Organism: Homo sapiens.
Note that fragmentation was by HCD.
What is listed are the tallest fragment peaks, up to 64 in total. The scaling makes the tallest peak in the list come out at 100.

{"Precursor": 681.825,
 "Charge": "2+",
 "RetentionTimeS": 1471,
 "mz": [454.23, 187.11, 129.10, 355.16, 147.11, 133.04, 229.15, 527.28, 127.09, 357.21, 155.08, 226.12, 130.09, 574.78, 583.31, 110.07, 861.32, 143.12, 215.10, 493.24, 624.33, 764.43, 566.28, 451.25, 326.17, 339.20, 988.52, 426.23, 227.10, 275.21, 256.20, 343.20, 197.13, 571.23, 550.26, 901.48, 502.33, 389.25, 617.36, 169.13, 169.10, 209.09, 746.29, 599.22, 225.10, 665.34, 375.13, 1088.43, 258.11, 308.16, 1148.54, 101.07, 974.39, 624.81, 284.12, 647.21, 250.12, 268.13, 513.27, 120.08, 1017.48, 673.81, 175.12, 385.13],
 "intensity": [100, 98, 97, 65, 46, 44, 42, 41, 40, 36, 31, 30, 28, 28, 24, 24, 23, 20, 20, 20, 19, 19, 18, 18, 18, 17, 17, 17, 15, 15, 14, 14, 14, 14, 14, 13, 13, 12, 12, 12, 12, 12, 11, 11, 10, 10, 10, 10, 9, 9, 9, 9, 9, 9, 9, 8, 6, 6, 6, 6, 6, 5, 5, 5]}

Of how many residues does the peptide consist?
The peptide has 11 residues.

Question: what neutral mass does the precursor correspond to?
By the relation M = (m/z − 1.00728) × 2, M is 1361.635 Da.

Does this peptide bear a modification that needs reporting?
Yes. Reportable: carbamidomethylation on C3.

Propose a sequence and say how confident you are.
DVC[Carbamidomethyl]SHFDLNKK
P(correct): 0.99

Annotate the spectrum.
| m/z | ion |
|---|---|
| 110.07 | immonium H |
| 120.08 | immonium F |
| 129.10 | y1-H2O |
| 130.09 | y1-NH3 |
| 133.04 | immonium C(cam) |
| 147.11 | y1 |
| 187.11 | a2 |
| 215.10 | b2 |
| 275.21 | y2 |
| 375.13 | b3 |
| 385.13 | internal C[Carbamidomethyl]SH |
| 389.25 | y3 |
| 451.25 | y7(2+) |
| 502.33 | y4 |
| 571.23 | a5 |
| 574.78 | y9(2+) |
| 599.22 | b5 |
| 617.36 | y5 |
| 746.29 | b6 |
| 764.43 | y6 |
| 861.32 | b7 |
| 901.48 | y7 |
| 974.39 | b8 |
| 988.52 | y8 |
| 1088.43 | b9 |
| 1148.54 | y9 |

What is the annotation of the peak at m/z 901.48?
m/z 901.48 is identified as y7, representing the last 7 residues (HFDLNKK), charge 1+.

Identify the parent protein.
Nucleolar pre-ribosomal-associated protein 1 (URB1, O60287), residues 167 to 177.

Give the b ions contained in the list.
b2, b3, b5, b6, b7, b8 and b9.

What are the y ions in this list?
y1, y2, y3, y4, y5, y6, y7, y8 and y9.